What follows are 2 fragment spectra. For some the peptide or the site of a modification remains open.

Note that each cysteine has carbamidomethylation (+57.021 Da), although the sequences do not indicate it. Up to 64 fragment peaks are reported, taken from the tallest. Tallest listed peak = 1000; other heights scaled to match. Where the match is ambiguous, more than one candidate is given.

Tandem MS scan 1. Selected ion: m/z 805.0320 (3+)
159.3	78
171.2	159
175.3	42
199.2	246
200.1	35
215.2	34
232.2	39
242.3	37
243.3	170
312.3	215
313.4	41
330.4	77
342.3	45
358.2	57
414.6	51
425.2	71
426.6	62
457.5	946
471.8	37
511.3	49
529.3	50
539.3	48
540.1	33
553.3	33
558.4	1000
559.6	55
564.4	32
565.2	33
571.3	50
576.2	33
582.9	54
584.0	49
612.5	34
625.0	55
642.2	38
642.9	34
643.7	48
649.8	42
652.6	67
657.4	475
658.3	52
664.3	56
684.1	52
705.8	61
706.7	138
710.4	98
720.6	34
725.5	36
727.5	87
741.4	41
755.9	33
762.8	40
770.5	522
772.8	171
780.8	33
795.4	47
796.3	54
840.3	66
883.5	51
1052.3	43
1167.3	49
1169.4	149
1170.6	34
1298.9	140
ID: SEGSGGGAAAGGAAGGGLGGGFASSSM[Oxidation]GVR (confidence 45%)
Identified fragments:
159.3	78 = ?
171.2	159 = ?
175.3	42 = y1
199.2	246 = b2-H2O
200.1	35 = ?
215.2	34 = ?
232.2	39 = ?
242.3	37 = ?
243.3	170 = ?
312.3	215 = ?
313.4	41 = ?
330.4	77 = ?
342.3	45 = ?
358.2	57 = ?
414.6	51 = ?
425.2	71 = ?
426.6	62 = ?
457.5	946 = ?
471.8	37 = ?
511.3	49 = ?
529.3	50 = ?
539.3	48 = ?
540.1	33 = ?
553.3	33 = ?
558.4	1000 = b16++
559.6	55 = ?
564.4	32 = ?
565.2	33 = ?
571.3	50 = ?
576.2	33 = ?
582.9	54 = ?
584.0	49 = ?
612.5	34 = ?
625.0	55 = ?
642.2	38 = ?
642.9	34 = ?
643.7	48 = ?
649.8	42 = y14++
652.6	67 = ?
657.4	475 = ?
658.3	52 = ?
664.3	56 = ?
684.1	52 = ?
705.8	61 = ?
706.7	138 = y16++
710.4	98 = ?
720.6	34 = ?
725.5	36 = ?
727.5	87 = ?
741.4	41 = ?
755.9	33 = ?
762.8	40 = ?
770.5	522 = ?
772.8	171 = ?
780.8	33 = ?
795.4	47 = ?
796.3	54 = ?
840.3	66 = ?
883.5	51 = ?
1052.3	43 = ?
1167.3	49 = ?
1169.4	149 = ?
1170.6	34 = ?
1298.9	140 = y14

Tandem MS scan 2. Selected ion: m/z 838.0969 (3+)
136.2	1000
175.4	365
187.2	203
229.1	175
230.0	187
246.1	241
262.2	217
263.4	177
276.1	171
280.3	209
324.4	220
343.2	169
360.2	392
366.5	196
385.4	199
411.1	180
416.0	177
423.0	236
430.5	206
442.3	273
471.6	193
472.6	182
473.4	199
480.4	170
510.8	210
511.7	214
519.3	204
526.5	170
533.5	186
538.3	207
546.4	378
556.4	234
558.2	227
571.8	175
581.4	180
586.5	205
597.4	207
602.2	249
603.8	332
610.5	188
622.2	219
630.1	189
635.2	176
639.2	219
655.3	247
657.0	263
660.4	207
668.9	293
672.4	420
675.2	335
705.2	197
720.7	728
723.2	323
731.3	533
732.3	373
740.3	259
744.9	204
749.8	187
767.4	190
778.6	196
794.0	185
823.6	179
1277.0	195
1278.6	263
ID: APLLYEQYIGQYLTQEELNAR (confidence 95%)
PTMs: none | Bond coverage: 10 of 20 | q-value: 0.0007 | Protein's organism: Mus musculus | Residues the ladder does not order: A1-Y5, E6-I9, G10-Q11, L13-Q15
Identified fragments:
136.2	1000 = Imm-Y
175.4	365 = y1
187.2	203 = ?
229.1	175 = y2-NH3
230.0	187 = ?
246.1	241 = y2
262.2	217 = ?
263.4	177 = ?
276.1	171 = ?
280.3	209 = ?
324.4	220 = ?
343.2	169 = y3-NH3
360.2	392 = y3
366.5	196 = ?
385.4	199 = ?
411.1	180 = ?
416.0	177 = ?
423.0	236 = ?
430.5	206 = ?
442.3	273 = ?
471.6	193 = ?
472.6	182 = ?
473.4	199 = y4
480.4	170 = ?
510.8	210 = ?
511.7	214 = ?
519.3	204 = ?
526.5	170 = ?
533.5	186 = ?
538.3	207 = ?
546.4	378 = b9++
556.4	234 = ?
558.2	227 = b5
571.8	175 = ?
581.4	180 = ?
586.5	205 = ?
597.4	207 = ?
602.2	249 = y5
603.8	332 = ?
610.5	188 = ?
622.2	219 = ?
630.1	189 = ?
635.2	176 = ?
639.2	219 = b11++
655.3	247 = ?
657.0	263 = ?
660.4	207 = ?
668.9	293 = ?
672.4	420 = ?
675.2	335 = ?
705.2	197 = ?
720.7	728 = b12++
723.2	323 = ?
731.3	533 = y6
732.3	373 = ?
740.3	259 = ?
744.9	204 = ?
749.8	187 = ?
767.4	190 = ?
778.6	196 = ?
794.0	185 = ?
823.6	179 = ?
1277.0	195 = ?
1278.6	263 = ?

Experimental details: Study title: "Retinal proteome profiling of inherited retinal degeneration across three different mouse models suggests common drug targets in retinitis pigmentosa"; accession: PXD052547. The sample analysed here came from Mus musculus. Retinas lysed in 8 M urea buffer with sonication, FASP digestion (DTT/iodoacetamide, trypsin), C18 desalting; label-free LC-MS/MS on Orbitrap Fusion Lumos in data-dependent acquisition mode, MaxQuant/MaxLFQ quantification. Sample details: material: retina; genotype: RhoP23H/WT heterozygous; health: retinitis pigmentosa model (autosomal dominant). Digestion enzyme: trypsin. The mass spectrometer used was Orbitrap Fusion Lumos, with HCD as the fragmentation method. Fragment masses are of low resolution, good to about 0.5 m/z.